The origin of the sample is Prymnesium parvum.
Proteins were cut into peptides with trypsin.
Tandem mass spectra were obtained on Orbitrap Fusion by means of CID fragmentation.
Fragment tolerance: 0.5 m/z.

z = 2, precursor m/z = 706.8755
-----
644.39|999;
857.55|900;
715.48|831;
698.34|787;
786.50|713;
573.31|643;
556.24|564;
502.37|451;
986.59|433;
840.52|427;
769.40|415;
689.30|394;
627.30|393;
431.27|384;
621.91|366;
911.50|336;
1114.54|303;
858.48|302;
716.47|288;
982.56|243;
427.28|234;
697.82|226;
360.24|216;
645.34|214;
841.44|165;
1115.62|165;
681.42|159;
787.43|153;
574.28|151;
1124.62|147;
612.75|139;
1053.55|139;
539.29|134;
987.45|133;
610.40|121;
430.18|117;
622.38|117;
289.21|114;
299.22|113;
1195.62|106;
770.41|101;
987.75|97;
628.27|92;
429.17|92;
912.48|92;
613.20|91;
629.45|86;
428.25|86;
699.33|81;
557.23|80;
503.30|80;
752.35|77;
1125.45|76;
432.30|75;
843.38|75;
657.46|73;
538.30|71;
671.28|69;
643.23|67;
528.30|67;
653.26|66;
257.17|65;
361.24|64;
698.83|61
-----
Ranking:
#1 VAQQEAAAAAAAAAAK | 0.99
Molecular formula: C59H101N19O21 | Calculated mass: 1411.7419 Da | Error: -3.9 ppm | Share of listed intensity explained: 89% | Protein match: 50S ribosomal protein L9, chloroplastic (AB1Y20_011121, A0AB34INN8) | Residues: 59-74 | Protein's organism: Prymnesium parvum | Precursor neutral mass: 1411.736 Da
Assigned peaks: 289.21 [y(3)], 299.22 [b(3)], 360.24 [y(4)], 361.24 [y(4) 13C], 427.28 [b(4)], 428.25 [b(4) 13C], 431.27 [y(5)], 432.30 [y(5) 13C], 502.37 [y(6)], 503.30 [y(6) 13C], 528.30 [a(5)], 538.30 [b(5)-H2O], 539.29 [b(5)-NH3], 556.24 [b(5)], 557.23 [b(5) 13C], 573.31 [y(7)], 574.28 [y(7) 13C], 610.40 [b(6)-NH3], 621.91 [y(14)(2+)], 627.30 [b(6)], 628.27 [b(6) 13C], 644.39 [y(8)], 645.34 [y(8) 13C], 657.46 [y(15)(2+)], 681.42 [b(7)-NH3], 697.82 [p-H2O(2+)], 698.34 [b(7)], 715.48 [y(9)], 716.47 [y(9) 13C], 752.35 [b(8)-NH3], 769.40 [b(8)], 770.41 [b(8) 13C], 786.50 [y(10)], 787.43 [y(10) 13C], 840.52 [b(9)], 841.44 [b(9) 13C], 857.55 [y(11)], 858.48 [y(11) 13C], 911.50 [b(10)], 912.48 [b(10) 13C], 982.56 [b(11)], 986.59 [y(12)], 987.45 [y(12) 13C], 1053.55 [b(12)], 1114.54 [y(13)], 1115.62 [y(13) 13C], 1124.62 [b(13)], 1125.45 [b(13) 13C], 1195.62 [b(14)]